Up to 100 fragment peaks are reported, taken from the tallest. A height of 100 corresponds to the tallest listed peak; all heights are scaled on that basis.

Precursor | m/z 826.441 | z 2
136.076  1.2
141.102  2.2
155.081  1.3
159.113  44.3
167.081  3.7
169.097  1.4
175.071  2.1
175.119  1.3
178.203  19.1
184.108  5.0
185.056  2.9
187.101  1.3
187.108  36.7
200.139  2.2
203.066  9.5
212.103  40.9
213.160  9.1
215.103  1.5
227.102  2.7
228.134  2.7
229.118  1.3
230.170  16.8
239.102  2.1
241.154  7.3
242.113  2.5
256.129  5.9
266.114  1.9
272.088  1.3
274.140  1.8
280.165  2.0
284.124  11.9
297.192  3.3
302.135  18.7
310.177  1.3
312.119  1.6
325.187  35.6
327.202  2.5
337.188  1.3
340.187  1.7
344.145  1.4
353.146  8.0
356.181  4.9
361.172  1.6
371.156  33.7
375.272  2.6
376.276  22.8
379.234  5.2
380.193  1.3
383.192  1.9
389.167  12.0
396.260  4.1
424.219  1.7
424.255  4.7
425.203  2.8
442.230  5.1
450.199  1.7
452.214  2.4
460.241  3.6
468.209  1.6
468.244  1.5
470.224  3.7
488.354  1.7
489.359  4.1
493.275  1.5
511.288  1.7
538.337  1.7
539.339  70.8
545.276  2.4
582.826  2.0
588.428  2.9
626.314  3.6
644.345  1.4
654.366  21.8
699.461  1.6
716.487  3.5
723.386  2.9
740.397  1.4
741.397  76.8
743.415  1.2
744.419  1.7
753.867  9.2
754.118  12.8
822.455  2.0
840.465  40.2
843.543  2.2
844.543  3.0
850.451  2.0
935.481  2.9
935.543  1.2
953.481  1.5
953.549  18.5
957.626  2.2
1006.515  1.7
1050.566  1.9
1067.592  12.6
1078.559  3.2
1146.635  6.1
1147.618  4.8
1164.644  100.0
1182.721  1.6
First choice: SVDSVPNLVSDYK(tmt), probability 0.99
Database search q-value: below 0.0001 | From protein: All-trans-retinol dehydrogenase [NAD(+)] ADH4 (Adh4, Q9QYY9) | Residues: 327-339 | Protein's organism: Mus musculus | Observed mass: 1650.867 Da
Fragment assignments:
ion	m/z
immonium Y	136.076
a2	159.113
b2-H2O	169.097
int(DS-CO)	175.071
int(PN-CO)	184.108
int(DS-H2O)	185.056
b2	187.108
int(NL-CO)	200.139
int(DS)	203.066
int(PN)	212.103
int(LV)	213.160
int(VD)	215.103
int(NL)	228.134
tag ion	230.170
a3	274.140
b3-H2O	284.124
b3	302.135
int(PNL)	325.187
int(NLV)	327.202
a4	361.172
b4-H2O	371.156
y1	376.276
b4	389.167
int(VPNL)	424.255
b5-H2O	470.224
int(PNLVS)	511.288
y2	539.339
y8^2	582.826
int(PNLVSD)	626.314
y3	654.366
y4-H2O	723.386
y4	741.397
y5-H2O	822.455
y5	840.465
y6-H2O	935.543
y6	953.549
y7-NH3	1050.566
y7	1067.592
y8-H2O	1146.635
y8-NH3	1147.618
y8	1164.644

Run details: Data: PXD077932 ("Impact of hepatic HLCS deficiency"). Organism: Mus musculus. The proteins were cleaved with trypsin. Spectra were acquired by HCD fragmentation; the instrument was Orbitrap Fusion Lumos.